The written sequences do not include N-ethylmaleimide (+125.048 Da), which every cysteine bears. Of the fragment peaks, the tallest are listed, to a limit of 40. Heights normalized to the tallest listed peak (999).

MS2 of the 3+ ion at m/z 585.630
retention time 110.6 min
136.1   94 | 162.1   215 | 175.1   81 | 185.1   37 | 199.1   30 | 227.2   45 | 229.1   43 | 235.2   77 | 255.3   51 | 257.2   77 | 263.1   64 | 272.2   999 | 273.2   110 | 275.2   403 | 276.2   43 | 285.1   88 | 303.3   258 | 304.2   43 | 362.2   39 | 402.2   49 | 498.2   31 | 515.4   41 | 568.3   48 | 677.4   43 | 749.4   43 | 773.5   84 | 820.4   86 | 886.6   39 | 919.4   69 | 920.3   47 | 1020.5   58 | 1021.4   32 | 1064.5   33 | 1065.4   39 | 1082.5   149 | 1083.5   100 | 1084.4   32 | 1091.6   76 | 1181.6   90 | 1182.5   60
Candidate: (+42.01)-FLVYVANFDEKDPR [high]
Mods: acetylation on the N-terminus
Molecular formula: C82H119N19O24
Bond coverage: 7 of 13
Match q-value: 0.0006
Measured neutral mass: 1753.868 Da
Stretches of unproven order: F1-L2, Y4-V5, N7-E10, K11-D12
Labelled peaks: 136.1 [imm Y] | 162.1 [a1] | 175.1 [y1] | 272.2 [y2] | 275.2 [a2] | 285.1 [b2-18] | 303.3 [b2] | 402.2 [b3] | 515.4 [y4] | 677.4 [y11^2+] | 1020.5 [y8] | 1021.4 [y8 13C] | 1091.6 [y9]

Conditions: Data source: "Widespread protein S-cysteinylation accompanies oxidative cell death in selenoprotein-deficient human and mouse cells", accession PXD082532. Species in the dataset: Homo sapiens and Mus musculus. Sample details: extract: in-gel tryptic digest. The proteins were cleaved with trypsin. Precursors were fragmented using HCD; instrument: Orbitrap Fusion Lumos. Expect fragment mass errors of up to 0.5 m/z.